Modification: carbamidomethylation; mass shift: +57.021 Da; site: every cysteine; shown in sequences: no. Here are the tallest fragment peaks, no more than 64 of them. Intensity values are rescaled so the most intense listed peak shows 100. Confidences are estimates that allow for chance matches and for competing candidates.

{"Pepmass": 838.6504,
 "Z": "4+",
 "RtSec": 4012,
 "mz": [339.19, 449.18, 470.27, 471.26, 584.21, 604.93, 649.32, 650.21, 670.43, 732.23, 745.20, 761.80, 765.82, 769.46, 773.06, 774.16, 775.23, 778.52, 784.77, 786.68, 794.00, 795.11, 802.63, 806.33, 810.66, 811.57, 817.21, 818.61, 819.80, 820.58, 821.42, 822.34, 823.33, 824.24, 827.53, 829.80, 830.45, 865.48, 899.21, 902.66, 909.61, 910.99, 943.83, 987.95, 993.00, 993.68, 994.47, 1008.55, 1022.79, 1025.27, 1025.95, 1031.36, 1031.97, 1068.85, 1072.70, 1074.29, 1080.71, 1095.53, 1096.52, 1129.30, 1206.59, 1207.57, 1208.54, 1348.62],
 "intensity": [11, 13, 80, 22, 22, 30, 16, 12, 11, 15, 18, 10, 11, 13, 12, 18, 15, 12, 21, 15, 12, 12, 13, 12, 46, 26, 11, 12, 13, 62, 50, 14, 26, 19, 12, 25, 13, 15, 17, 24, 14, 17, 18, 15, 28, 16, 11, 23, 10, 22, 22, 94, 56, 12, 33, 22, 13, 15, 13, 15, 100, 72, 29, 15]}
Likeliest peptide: FIDFVARETTCSKESNEELTESCETKKL [0.90]
Mass error: +2.3 ppm | Matched intensity: 24% | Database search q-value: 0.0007 | Source protein: Kininogen-1 (KNG1, P01042) | Protein's organism: Homo sapiens | Stretches of unproven order: F1-I2, F4-V5, A6-K13, E14-E18, T20-E21, S22-K26, K27-L28
Assigned peaks: 1031.36 (y26 3+), 1031.97 (b26 3+), 1072.70 (b18 2+), 604.93 (y10 2+), 993.00 (y25 3+), 943.83 (b16 2+ or y24 3+), 910.99 (y23 3+), 899.21 (y15 2+), 1095.53 (y9), 1129.30 (b19 2+), 865.48 (y7), 1096.52 (y9 iso1), 778.52 (y6 or b13 2+)

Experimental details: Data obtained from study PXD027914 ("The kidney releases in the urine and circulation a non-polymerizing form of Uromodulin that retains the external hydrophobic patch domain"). Organism: Homo sapiens. Conditions of this sample: method: Orbitrap Fusion Lumos, chymotrypsin digest, CID. The protease used was chymotrypsin. Fragmentation was done with CID. Fragment tolerance: 0.5 m/z.